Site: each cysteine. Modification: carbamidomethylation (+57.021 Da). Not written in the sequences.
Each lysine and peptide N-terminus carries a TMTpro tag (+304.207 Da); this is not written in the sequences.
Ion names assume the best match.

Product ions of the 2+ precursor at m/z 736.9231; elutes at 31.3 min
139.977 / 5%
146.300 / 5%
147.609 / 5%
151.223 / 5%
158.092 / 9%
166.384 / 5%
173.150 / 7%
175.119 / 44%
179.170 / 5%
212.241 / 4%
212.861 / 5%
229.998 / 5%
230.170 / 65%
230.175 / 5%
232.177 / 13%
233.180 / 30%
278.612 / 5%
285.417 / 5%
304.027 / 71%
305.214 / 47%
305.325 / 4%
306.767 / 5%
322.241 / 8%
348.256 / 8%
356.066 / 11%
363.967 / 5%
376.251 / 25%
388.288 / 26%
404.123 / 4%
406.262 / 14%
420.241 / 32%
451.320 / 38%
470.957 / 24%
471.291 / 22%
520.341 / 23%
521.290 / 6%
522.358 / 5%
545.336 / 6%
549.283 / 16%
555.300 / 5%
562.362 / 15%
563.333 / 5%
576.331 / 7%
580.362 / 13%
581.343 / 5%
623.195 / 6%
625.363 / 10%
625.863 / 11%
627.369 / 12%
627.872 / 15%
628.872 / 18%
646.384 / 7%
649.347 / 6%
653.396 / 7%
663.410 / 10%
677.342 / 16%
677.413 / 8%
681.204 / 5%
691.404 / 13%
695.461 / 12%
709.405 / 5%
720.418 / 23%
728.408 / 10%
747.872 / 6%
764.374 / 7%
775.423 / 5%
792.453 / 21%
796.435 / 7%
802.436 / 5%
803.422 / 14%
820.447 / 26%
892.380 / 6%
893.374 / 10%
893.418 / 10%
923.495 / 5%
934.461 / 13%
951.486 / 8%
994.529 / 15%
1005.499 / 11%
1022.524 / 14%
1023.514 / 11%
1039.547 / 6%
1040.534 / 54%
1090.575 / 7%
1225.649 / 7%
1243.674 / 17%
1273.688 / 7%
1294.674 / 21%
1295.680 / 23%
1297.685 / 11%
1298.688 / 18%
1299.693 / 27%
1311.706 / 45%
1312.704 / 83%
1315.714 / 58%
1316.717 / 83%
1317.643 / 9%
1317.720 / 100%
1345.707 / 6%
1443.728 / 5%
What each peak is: 305.214 -> whole tag; 406.262 -> b1; 451.320 -> y1; 522.358 -> y2; 545.336 -> b2-NH3; 562.362 -> b2; 653.396 -> y3; 663.410 -> a3; 691.404 -> b3; 728.408 -> prec-NH3++; 792.453 -> a4; 802.436 -> b4-H2O; 803.422 -> b4-NH3; 820.447 -> b4; 923.495 -> a5; 934.461 -> b5-NH3; 951.486 -> b5; 994.529 -> a6; 1005.499 -> b6-NH3; 1022.524 -> b6
Peptide: TREEMAK
Conf.: probable
Other possibilities: none close
PTMs: only the fixed ones; Theoretical neutral mass: 1471.8314 Da; Mass error: +0.2 ppm; Explained intensity: 18%; Bond coverage: 6 of 6; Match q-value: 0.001; Species: Rattus norvegicus; Neutral mass: 1471.832 Da; Order taken from the database: none
Probable co-eluting peptide: DEQSEEK (2+, m/z 736.89): 549.283 -> b2; 580.362 -> y2; 677.342 -> b3; 709.405 -> y3; 764.374 -> b4; 796.435 -> y4; 893.418 -> b5

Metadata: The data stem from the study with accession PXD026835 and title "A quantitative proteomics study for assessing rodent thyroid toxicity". The sample comes from Rattus norvegicus. The protease used was trypsin. Recorded with HCD fragmentation (instrument: Q Exactive HF).